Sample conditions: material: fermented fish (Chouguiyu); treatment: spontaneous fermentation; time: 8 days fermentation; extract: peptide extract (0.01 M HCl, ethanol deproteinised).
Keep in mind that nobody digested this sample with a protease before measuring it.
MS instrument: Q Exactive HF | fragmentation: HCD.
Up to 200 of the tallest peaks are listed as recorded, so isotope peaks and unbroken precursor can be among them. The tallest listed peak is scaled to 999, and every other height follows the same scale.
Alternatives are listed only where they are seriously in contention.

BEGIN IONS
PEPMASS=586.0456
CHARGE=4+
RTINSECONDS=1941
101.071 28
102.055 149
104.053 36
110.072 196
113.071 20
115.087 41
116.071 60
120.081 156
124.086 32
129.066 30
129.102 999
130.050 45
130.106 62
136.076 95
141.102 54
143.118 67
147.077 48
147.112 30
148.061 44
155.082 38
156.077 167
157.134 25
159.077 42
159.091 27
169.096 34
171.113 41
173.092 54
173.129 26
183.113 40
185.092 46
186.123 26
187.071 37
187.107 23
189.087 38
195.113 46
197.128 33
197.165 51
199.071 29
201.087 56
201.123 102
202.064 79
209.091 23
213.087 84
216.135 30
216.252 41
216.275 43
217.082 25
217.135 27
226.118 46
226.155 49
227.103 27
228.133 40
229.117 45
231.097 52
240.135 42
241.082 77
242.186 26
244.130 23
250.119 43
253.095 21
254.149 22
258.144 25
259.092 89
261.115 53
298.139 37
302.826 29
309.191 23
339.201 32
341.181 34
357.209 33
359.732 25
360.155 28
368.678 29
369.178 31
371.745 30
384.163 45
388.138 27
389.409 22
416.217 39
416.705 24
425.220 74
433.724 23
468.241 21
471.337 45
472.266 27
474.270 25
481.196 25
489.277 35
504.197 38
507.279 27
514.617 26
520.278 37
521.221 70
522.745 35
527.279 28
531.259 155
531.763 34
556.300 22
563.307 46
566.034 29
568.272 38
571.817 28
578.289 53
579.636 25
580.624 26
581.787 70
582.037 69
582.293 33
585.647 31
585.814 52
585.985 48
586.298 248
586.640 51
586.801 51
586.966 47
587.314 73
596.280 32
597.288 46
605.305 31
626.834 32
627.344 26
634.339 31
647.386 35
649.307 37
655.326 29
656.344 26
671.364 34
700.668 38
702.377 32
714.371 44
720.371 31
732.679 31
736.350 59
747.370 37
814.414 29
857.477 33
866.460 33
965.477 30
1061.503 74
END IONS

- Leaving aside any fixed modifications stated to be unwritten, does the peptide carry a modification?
  No.

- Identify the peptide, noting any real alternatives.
  KLNYKVEEEFPDLSKHNNH (0.99)

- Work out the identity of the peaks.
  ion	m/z
immonium H	110.072
y1	156.077
immonium F	120.081
y9++	531.259
immonium E	102.055
immonium Y	136.076
y9	1061.503
y7++	425.220
parent-NH3++++	581.787
y4	521.221
parent-NH3++++ isotope	582.037
y6	736.350
y4++	261.115
y3	384.163
y7-H2O++	416.217
y17+++	700.668
y4-NH3	504.197
YKVE internal	520.278
b5	647.386
y9-NH3++	522.745
y9++ isotope	531.763
parent-NH3++++ 2nd isotope	582.293
y10-NH3++	596.280
b3-NH3	339.201
y6++	368.678
FPD internal	360.155
EEE internal	388.138
b2	242.186
y7-NH3++	416.705
y2-NH3	253.095

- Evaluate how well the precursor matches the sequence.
  From the calculated m/z, 586.0447, an error of +1.5 ppm follows.

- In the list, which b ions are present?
  b2 and b5.

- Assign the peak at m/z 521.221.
  You are looking at y4 at m/z 521.221, which corresponds to the last 4 residues (HNNH), charge 1+.